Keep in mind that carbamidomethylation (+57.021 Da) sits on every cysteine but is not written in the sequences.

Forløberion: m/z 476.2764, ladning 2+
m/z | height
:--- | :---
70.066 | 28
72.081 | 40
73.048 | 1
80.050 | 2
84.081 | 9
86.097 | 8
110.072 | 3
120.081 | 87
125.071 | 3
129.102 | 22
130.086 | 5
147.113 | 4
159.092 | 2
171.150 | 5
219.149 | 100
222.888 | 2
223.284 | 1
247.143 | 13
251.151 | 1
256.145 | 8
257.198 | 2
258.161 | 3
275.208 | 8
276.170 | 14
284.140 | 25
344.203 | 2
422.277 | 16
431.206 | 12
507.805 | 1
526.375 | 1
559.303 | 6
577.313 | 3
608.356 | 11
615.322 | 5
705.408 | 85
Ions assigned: 147.11 (y1 +K); 275.21 (y2 +K); 422.28 (y3 +F); 608.36 (y4 +W); 705.41 (y5 +P); 247.14 (b2 +FV); 129.10 (y1-H2O); 130.09 (y1-NH3); 257.20 (y2-H2O); 219.15 (a2); 256.15 (int. PW-CO); 276.17 (int. FK); 284.14 (int. PW); 431.21 (int. PWF); 559.30 (int. PWFK); 70.07 (imm. P); 72.08 (imm. V); 84.08 (imm. K-NH3); 120.08 (imm. F); 159.09 (imm. W)
Top candidate: FVPWFKK (prob. 99%)
Molecular formula: C51H70N10O8
Calculated monoisotopic mass: 950.5378 Da
Share of listed intensity explained: 92%
Cleavages seen: 5 of 6
Species: Nitrososphaera viennensis

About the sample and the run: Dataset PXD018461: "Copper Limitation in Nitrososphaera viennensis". The biological material was derived from Nitrososphaera viennensis EN76. Sample conditions: strain: EN76; material: cells; treatment: copper limitation (TETA chelator); time: 13 days; extract: TRIzol protein extract. Proteolytic enzyme: trypsin. The peptides were measured on Q Exactive Plus. Peaks come from MaxQuant's processed lists, in which most multiply charged fragments are given as 1+.